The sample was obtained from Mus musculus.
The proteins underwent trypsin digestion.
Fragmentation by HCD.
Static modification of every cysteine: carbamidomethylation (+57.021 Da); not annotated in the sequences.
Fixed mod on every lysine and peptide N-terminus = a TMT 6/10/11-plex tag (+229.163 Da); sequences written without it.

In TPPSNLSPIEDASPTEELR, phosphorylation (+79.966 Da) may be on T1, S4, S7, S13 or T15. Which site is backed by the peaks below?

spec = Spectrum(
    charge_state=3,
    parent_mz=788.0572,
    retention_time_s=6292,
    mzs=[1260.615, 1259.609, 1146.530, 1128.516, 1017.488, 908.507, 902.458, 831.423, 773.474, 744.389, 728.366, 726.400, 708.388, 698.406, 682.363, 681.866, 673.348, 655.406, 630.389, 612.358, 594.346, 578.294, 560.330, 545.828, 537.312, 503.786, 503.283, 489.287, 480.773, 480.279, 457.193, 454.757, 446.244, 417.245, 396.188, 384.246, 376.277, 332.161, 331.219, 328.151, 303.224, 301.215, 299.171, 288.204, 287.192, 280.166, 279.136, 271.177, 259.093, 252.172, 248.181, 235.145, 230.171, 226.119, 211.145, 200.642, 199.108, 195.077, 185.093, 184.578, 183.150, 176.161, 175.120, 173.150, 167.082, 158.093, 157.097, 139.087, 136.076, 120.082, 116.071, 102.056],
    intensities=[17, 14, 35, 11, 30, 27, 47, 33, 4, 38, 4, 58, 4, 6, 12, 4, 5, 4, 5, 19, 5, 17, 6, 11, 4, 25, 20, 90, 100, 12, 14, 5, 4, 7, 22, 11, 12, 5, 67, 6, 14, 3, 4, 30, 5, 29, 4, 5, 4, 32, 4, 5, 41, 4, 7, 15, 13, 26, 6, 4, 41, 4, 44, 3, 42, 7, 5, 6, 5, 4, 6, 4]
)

The site is S7, and the peptide is written TPPSNLS(+79.97)PIEDASPTEELR. The modification must be on S7, not on S4, to fit b4+ at 612.358 and b5+ at 726.400. A fit to b1+ at 331.219, b4+ at 612.358 and b5+ at 726.400 is obtained with S7 and not with T1. S7, not S13, is consistent with y7+ at 831.423, y8+ at 902.458 and y10+ at 1146.530.

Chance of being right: 99%
Fragment annotation:
* 102.056 = immonium E
* 158.093 = y1-NH3+
* 175.120 = y1+
* 230.171 = cleaved tag
* 271.177 = y2-NH3+
* 288.204 = y2+
* 303.224 = a1+
* 328.151 = int. PTE
* 331.219 = b1+
* 396.188 = int. PPSN
* 417.245 = y3+
* 457.193 = int. PTEE
* 594.346 = b4-H2O+
* 612.358 = b4+
* 698.406 = a5+
* 708.388 = b5-H2O+
* 726.400 = b5+
* 744.389 = y6+
* 831.423 = y7+
* 902.458 = y8+
* 908.507 = b7-H3PO4+
* 1017.488 = y9+
* 1128.516 = y10-H2O+
* 1146.530 = y10+
* 1259.609 = y11+
* 1260.615 = y11+ M+1